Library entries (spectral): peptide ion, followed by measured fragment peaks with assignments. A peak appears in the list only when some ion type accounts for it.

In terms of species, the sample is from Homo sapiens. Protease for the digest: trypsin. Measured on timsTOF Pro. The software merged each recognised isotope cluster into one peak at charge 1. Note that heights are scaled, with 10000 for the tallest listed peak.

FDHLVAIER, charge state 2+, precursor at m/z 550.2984
245.096; 160 "b2-H2O"
251.148; 294 "int(HL)"
304.159; 348 "y2"
382.144; 253 "b3-H2O"
400.160; 4253 "b3"
400.216; 186 "y3-NH3"
417.240; 1193 "y3"
467.758; 421 "y8-H2O++"
471.249; 268 "y4-NH3"
476.762; 387 "y8++"
488.281; 2452 "y4"
513.245; 1859 "b4"
587.352; 10000 "y5"
612.317; 417 "b5"
683.410; 650 "y6-NH3"
700.436; 7095 "y6"
837.491; 3428 "y7"
952.523; 298 "y8"
1099.588; 4224 "precursor"
How sure: almost certain

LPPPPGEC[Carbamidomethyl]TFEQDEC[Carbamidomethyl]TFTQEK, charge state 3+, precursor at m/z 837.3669
373.133; 1797 "int(EQD)"
404.215; 1484 "y3"
405.252; 1985 "b4"
505.262; 7061 "y4"
575.285; 967 "int(PPPPGE)"
635.302; 1614 "y5-NH3"
652.329; 6460 "y5"
753.377; 10000 "y6"
848.399; 1186 "b8"
913.409; 8125 "y7"
949.449; 6206 "b9"
1042.448; 3691 "y8"
1096.514; 7715 "b10"
1140.458; 2502 "y9-NH3"
1141.982; 1113 "y19-NH3++"
1157.488; 4360 "y9"
1225.565; 3398 "b11"
1414.578; 4207 "y11"
1597.689; 1113 "b14"
1805.723; 1040 "y14-NH3"
2106.866; 1626 "b18"
2299.943; 3455 "y19"
How sure: almost certain

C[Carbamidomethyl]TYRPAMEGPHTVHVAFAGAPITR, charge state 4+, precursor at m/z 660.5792
243.655; 217 "y4++"
389.249; 396 "y3"
469.277; 515 "y4-NH3"
486.303; 3152 "y4"
557.341; 882 "y5"
572.292; 196 "int(PHTVH)"
581.254; 191 "b4"
614.362; 5864 "y6"
685.400; 4597 "y7"
749.342; 488 "b6"
832.470; 4346 "y8"
868.908; 384 "b15++"
880.382; 343 "b7"
903.508; 2296 "y9"
977.963; 206 "b17++"
1002.575; 350 "y10"
1009.425; 542 "b8"
1066.443; 608 "b9"
1272.566; 520 "a11"
1300.557; 936 "b11"
1373.613; 304 "a12"
1383.595; 1032 "b12-H2O"
1401.608; 1776 "b12"
1482.664; 1959 "b13-H2O"
1500.678; 2793 "b13"
1573.865; 170 "y15"
1609.740; 4875 "a14"
1619.726; 533 "b14-H2O"
1630.888; 404 "y16"
1637.735; 10000 "b14"
1708.809; 720 "a15"
1736.801; 2280 "b15"
1779.845; 461 "a16"
1790.828; 212 "b16-NH3"
1807.842; 5845 "b16"
2025.942; 728 "b18"
2082.967; 835 "b19"
2153.996; 213 "b20"
2639.300; 1904 "precursor"
How sure: almost certain